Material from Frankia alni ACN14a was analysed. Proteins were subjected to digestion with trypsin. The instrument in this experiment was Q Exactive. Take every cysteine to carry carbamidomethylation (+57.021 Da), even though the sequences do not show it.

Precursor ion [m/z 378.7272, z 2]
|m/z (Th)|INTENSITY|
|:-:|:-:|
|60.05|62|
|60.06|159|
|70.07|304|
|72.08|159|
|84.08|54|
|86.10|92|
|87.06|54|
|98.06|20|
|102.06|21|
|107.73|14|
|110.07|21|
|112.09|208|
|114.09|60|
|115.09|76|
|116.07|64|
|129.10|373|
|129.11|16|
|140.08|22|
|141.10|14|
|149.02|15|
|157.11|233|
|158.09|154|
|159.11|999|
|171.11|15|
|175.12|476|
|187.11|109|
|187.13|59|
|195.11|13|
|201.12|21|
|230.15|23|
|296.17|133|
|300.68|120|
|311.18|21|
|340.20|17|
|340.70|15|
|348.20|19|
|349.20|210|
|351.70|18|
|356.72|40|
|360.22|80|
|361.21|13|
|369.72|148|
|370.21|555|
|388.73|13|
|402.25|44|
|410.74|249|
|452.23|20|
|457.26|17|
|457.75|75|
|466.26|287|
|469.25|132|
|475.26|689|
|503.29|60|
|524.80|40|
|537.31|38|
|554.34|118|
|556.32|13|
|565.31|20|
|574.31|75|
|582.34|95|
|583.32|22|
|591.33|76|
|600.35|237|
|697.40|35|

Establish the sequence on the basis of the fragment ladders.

The precursor m/z of 378.7272 at charge 2+ translates to a neutral mass of 755.440 Da.

Start at 19.018 (water plus a proton) and follow the y series from the C-terminus:
y1 175.12: +156.10 = R
y ion 402.25: +227.13 = tentatively A + R, or L/I + N, or Q + V, order unknown
y ion 503.29: +101.04 = T
y ion 600.35: +97.06 = P
Delta mass, final y ion to intact peptide (MH+): 156.10 = R

We read the b series from the N-terminus, starting from a proton (1.007):
b ion 469.25: +468.24 = residues left unassigned
b ion 582.34: +113.09 = L/I
MH+ less water exceeds the last b ion by 156.10, corresponding to R

Across the two ladders, b 469.25 to the complement of y 402.25: 114.05 = perhaps N, or G + G

So far the sequence reads RPT<gap 114.05>LR, with masses in place of the unread parts. Mass does not tell L from I, so L stands for either.

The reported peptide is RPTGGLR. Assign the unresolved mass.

GG weighs 114.043, for the gap of 114.05.
Total: 755.440 Da calculated, 755.440 Da from the precursor.

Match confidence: 99%
Peak assignments:
* 70.07 = Imm-P
* 86.10 = Imm-L/I
* 112.09 = Imm-R-NH3
* 129.11 = a1
* 157.11 = y1-H2O
* 158.09 = y1-NH3
* 175.12 = y1
* 300.68 = y6++
* 369.72 = precursor-H2O++
* 370.21 = precursor-NH3++
* 402.25 = y4
* 452.23 = b5-NH3
* 469.25 = b5
* 503.29 = y5
* 554.34 = a6
* 565.31 = b6-NH3
* 582.34 = b6
* 583.32 = y6-NH3
* 600.35 = y6